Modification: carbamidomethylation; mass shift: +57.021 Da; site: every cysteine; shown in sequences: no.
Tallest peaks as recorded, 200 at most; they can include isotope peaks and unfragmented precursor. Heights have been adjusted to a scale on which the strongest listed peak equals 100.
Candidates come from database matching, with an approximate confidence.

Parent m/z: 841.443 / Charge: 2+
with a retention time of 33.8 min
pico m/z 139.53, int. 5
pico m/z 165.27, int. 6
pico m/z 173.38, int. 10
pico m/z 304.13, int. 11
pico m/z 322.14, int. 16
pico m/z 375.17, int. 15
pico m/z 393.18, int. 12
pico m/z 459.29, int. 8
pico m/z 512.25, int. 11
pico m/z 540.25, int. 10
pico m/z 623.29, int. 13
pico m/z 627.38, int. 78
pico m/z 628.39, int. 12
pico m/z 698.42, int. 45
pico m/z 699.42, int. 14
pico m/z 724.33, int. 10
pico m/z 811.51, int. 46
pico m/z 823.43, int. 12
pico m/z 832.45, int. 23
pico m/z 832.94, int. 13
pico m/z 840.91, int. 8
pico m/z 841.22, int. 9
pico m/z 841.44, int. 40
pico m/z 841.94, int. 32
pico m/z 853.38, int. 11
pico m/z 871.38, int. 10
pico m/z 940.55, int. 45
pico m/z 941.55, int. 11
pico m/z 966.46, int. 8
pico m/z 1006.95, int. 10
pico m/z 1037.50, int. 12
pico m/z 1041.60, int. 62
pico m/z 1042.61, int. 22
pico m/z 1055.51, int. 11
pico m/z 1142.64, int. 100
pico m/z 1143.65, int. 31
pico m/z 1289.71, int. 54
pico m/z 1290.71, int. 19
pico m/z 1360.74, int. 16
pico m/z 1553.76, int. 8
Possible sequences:
1. YGTAFTTQ[+0.9840]LAPAQALK [0.99]
Molecular formula: C77H120N18O24; Calculated monoisotopic mass: 1680.8723 Da; Intensity explained: 91%; Backbone bonds with an ion: 9 of 15; Measured neutral mass: 1680.871 Da; Residues the ladder does not order: Y1-T3, P11-A12, Q13-K16
What each peak is:
* 1142.64 = y11
* 627.38 = y6
* 1041.60 = y10
* 1289.71 = y12
* 811.51 = y8
* 940.55 = y9
* 698.42 = y7
* 841.44 = prec++
* 841.94 = prec++ isotope
* 1143.65 = y11 isotope
* 832.45 = prec-H2O++
* 1042.61 = y10 isotope
* 1290.71 = y12 isotope
* 1360.74 = y13
* 322.14 = b3
* 375.17 = b4-H2O
* 832.94 = prec-NH3++
* 623.29 = b6-H2O
* 628.39 = y6 isotope
* 1037.50 = b10-H2O
* 393.18 = b4
* 512.25 = a5
* 1055.51 = b10
* 853.38 = b8-H2O
* 941.55 = y9 isotope
* 304.13 = b3-H2O
* 724.33 = b7-H2O
* 871.38 = b8
* 540.25 = b5
* 966.46 = b9-H2O
* 459.29 = y4

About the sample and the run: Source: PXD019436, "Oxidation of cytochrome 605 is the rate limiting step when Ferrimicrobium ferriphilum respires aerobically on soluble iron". Sample source (organism): Ferrimicrobium acidiphilum DSM 19497. Experimental condition: strain: DSM 19497; material: cells. The protease used was trypsin. The peptide ions were fragmented by HCD; the mass spectrometer was Orbitrap Fusion.